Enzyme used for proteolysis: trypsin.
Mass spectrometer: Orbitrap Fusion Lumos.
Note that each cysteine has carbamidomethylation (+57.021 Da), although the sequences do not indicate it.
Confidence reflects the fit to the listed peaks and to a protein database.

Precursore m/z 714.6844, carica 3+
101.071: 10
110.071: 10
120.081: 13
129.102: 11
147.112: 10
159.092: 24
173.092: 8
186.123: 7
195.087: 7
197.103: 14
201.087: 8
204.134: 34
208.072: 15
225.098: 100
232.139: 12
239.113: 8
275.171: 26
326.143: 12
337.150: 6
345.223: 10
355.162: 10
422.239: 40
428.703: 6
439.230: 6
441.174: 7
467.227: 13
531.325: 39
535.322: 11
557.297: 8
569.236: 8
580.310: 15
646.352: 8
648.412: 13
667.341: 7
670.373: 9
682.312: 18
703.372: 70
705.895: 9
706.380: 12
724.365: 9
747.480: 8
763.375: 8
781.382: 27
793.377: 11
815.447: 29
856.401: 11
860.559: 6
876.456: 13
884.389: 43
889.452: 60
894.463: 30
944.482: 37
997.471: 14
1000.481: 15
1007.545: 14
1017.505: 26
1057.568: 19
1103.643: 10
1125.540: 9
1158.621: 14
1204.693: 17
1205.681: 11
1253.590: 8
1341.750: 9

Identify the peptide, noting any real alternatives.
VTEHLSGCIQQWGDSVLGR 99%

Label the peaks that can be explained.
Q immonium (101.071) | H immonium (110.071) | W immonium (159.092) | y2 (232.139) | y3 (345.223) | a4 (439.230) | b4 (467.227) | y5 (531.325) | b5 (580.310) | y6 (646.352) | b6 (667.341) | y7 (703.372) | b7 (724.365) | a8 (856.401) | b8 (884.389) | y8 (889.452) | b9 (997.471) | y9-NH3 (1000.481) | y9 (1017.505) | b10 (1125.540) | b11 (1253.590)

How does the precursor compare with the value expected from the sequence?
Against the calculated m/z of 714.6847, the error is -0.5 ppm.

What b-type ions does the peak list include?
b4, b5, b6, b7, b8, b9, b10 and b11.

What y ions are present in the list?
y2, y3, y5, y6, y7, y8 and y9.

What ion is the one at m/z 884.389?
m/z 884.389 is identified as b8, representing the first 8 residues (VTEHLSGC), charge 1+.